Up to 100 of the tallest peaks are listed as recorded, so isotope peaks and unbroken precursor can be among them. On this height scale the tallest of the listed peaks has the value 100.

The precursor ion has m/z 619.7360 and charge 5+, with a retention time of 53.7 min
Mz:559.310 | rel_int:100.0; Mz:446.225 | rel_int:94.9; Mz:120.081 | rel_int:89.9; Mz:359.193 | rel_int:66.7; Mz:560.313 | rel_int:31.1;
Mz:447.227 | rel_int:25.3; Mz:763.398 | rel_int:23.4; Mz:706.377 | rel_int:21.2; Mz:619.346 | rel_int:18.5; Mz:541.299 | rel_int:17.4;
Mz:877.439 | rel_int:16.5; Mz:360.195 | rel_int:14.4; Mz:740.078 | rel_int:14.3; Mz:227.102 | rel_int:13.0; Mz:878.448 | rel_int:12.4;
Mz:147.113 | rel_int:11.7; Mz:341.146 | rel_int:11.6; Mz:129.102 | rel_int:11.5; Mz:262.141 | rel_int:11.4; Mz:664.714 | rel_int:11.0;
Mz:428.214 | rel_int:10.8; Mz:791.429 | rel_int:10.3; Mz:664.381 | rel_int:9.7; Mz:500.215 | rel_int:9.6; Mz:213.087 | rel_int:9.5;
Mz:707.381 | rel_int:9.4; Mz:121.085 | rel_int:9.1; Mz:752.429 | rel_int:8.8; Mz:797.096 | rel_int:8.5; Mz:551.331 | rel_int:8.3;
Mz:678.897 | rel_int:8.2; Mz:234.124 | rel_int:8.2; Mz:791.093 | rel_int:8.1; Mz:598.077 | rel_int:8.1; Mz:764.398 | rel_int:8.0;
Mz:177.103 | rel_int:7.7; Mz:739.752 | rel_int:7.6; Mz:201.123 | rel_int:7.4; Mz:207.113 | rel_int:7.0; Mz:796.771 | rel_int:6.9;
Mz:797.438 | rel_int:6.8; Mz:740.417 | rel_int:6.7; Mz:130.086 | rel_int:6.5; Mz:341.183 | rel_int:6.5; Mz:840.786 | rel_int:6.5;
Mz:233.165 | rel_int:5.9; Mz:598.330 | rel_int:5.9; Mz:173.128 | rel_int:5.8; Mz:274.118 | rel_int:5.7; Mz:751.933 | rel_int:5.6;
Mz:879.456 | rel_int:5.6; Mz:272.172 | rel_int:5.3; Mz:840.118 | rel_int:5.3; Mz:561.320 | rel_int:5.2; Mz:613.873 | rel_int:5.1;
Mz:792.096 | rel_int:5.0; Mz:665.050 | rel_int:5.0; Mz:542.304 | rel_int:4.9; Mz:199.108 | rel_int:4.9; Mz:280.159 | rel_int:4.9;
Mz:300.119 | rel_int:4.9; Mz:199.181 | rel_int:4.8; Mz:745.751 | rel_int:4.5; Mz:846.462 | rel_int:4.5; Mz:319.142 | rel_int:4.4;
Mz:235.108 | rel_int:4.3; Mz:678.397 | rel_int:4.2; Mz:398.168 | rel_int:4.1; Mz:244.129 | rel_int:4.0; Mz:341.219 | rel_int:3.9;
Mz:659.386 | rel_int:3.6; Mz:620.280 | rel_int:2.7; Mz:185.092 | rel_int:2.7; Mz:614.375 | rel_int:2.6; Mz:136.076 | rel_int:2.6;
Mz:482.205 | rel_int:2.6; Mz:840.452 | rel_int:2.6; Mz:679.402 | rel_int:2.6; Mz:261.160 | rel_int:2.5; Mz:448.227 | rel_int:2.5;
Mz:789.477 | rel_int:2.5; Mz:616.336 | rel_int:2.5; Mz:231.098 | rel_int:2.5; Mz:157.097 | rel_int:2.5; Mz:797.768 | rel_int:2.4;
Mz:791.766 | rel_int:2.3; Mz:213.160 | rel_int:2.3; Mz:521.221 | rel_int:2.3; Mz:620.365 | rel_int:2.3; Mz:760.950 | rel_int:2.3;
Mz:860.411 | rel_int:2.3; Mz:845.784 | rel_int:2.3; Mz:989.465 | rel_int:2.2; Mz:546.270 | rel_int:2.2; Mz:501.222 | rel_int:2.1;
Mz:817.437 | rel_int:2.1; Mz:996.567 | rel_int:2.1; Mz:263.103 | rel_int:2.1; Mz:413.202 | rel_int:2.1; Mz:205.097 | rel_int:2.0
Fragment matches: 147.113 -> y1 +K, 262.141 -> y2 +D, 359.193 -> y3 +P, 446.225 -> y4 +S, 559.310 -> y5 +L, 280.159 -> y5^2, 706.377 -> y6 +F, 763.398 -> y7 +G, 877.439 -> y8 +N, 546.270 -> b4, 613.873 -> b10^2, 678.397 -> b11^2 +E, 751.933 -> b12^2 +F, 664.381 -> b16^3, 739.752 -> b18^3 +PE, 796.771 -> b20^3 +NG, 845.784 -> b21^3 +F, 129.102 -> y1-H2O, 130.086 -> y1-NH3, 244.129 -> y2-H2O, 341.183 -> y3-H2O, 428.214 -> y4-H2O, 541.299 -> y5-H2O, 860.411 -> y8-NH3, 989.465 -> y9-NH3, 157.097 -> int SP-CO, 173.128 -> int LS-CO, 177.103 -> int GF-CO, 185.092 -> int SP, 199.108 -> int PE-CO, 201.123 -> int LS, 205.097 -> int GF, 213.087 -> int PD, 227.102 -> int PE, 233.165 -> int FL-CO, 261.160 -> int FL, 300.119 -> int SPD, 319.142 -> int NGF, 341.146 -> int PEN, 398.168 -> int PENG, 413.202 -> int LSPD, 120.081 -> immonium F, 136.076 -> immonium Y, 121.085 -> immonium F isotope, 360.195 -> y3 isotope, 447.227 -> y4 isotope, 448.227 -> y4 2nd isotope, 542.304 -> y5-H2O isotope, 560.313 -> y5 isotope, 561.320 -> y5 2nd isotope, 614.375 -> b10^2 isotope, 664.714 -> b16^3 isotope, 665.050 -> b16^3 2nd isotope, 678.897 -> b11^2 isotope, 679.402 -> b11^2 2nd isotope, 707.381 -> y6 isotope, 752.429 -> b12^2 isotope, 764.398 -> y7 isotope, 878.448 -> y8 isotope, 879.456 -> y8 2nd isotope
Best match: RPYEKGRLIIEFKVNFPENGFLSPDK picked at isotope +1 [highly likely]
Formula: C144H221N37O39; Intensity explained: 79%; Protein: DnaJ homolog subfamily A member 1 (DNAJA1, P31689); Position in protein: 313-338; Neutral mass: 3093.644 Da (M+1 peak); Order not shown by the fragments: R1-E4, K5-I10, K13-F16, P17-E18

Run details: Organism(s): Homo sapiens. The digesting enzyme was trypsin. The fragments were produced by HCD.